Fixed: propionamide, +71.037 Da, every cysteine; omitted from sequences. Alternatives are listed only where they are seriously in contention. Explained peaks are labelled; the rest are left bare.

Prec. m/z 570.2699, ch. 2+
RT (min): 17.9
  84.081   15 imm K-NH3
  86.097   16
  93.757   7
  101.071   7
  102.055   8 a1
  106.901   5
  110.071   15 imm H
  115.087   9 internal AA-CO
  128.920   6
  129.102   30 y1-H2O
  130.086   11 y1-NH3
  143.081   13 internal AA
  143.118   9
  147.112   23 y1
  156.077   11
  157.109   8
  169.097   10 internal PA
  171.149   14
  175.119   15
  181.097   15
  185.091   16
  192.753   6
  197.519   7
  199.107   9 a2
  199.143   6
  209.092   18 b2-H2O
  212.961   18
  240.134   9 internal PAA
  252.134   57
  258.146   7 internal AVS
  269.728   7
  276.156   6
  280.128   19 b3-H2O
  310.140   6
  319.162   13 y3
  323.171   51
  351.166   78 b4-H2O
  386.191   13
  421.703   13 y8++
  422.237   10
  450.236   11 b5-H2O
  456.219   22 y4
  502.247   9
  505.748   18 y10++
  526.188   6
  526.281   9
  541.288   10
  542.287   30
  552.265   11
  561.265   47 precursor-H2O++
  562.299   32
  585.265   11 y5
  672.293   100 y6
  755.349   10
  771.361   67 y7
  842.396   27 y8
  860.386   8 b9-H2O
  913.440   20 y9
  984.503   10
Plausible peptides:
  EPAAVSEHGDK - 0.99
Monoisotopic mass: 1138.5255 Da; Matched intensity: 59%; Bonds covered: 9 of 10; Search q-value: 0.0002; Organism: Bos taurus; Neutral mass: 1138.525 Da; Cleavage: one end was not made by the enzyme; Stretches of unproven order: G9-D10

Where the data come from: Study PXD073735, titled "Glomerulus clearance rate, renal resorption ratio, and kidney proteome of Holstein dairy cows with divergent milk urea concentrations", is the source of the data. Material from Bos taurus was analysed. Experimental condition: strain: German Holstein; material: kidney cortex and medulla; medium: total mixed ration, 15% crude protein. The proteins had been digested by trypsin. Acquired on Q Exactive HF.